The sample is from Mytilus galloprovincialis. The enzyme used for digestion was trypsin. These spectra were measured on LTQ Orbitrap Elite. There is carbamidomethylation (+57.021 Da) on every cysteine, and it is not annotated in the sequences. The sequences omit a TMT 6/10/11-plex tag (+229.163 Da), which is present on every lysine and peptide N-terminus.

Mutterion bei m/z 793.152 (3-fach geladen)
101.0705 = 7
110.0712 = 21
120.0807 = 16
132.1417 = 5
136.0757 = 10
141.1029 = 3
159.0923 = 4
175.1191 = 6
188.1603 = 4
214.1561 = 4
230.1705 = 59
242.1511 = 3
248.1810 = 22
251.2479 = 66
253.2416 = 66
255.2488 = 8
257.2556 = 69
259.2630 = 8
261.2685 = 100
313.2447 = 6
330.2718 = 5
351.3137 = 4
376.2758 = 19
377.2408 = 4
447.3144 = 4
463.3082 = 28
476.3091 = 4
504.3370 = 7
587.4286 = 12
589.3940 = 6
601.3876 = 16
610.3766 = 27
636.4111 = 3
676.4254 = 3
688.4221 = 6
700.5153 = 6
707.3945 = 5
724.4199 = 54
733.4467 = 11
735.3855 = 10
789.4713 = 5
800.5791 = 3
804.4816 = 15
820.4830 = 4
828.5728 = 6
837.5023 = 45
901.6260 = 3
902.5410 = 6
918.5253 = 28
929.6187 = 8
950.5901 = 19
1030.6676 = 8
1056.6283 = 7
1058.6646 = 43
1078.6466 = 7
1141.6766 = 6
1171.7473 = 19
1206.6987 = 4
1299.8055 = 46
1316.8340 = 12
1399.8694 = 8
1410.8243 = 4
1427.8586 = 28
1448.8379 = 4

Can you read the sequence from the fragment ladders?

Charge 3+ and m/z 793.152 put the neutral mass of the precursor at 2376.434 Da.

Starting from water plus a proton (19.018), the y series reads from the C-terminus:
y1 376.2758: +357.2580 = K(+229.16)
y2 463.3082: +87.0324 = S
y3 610.3766: +147.0684 = F
y4 724.4199: +114.0433 = N
y5 837.5023: +113.0824 = L/I
y6 950.5901: +113.0878 = L/I
y7 1078.6466: +128.0565 = Q
y8 1206.6987: +128.0521 = Q
y10 1448.8379: +242.1392 = a gap (could be E + L/I, in either order)
Delta mass, final y ion to intact peptide (MH+): 928.60 = an unresolved gap

b series (read from the N-terminus; start 1.007, a proton):
b1 587.4286: +586.4213 = K(+229.16) with the terminal +229.16
b2 700.5153: +113.0867 = L/I
b3 828.5728: +128.0575 = Q
b4 929.6187: +101.0459 = T
b5 1058.6646: +129.0459 = E
b6 1171.7473: +113.0827 = L/I
b7 1299.8055: +128.0582 = Q
b8 1427.8586: +128.0531 = Q

The spectrum matches KLQTELQQIINFSK, whose calculated mass is 2376.435 Da. The ladders do not distinguish L from I.

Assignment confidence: secure, 99%
Peak identities: 376.2758 is y1, 463.3082 is y2, 610.3766 is y3, 724.4199 is y4, 837.5023 is y5, 950.5901 is y6, 1078.6466 is y7, 1206.6987 is y8, 1448.8379 is y10, 587.4286 is b1, 700.5153 is b2, 828.5728 is b3, 929.6187 is b4, 1058.6646 is b5, 1171.7473 is b6, 1299.8055 is b7, 1427.8586 is b8, 707.3945 is y4-17, 820.4830 is y5-17, 1410.8243 is b8-17, 800.5791 is a3, 901.6260 is a4, 1030.6676 is a5, 1399.8694 is a8, 101.0705 is Q immonium, 120.0807 is F immonium, 230.1705 is tag ion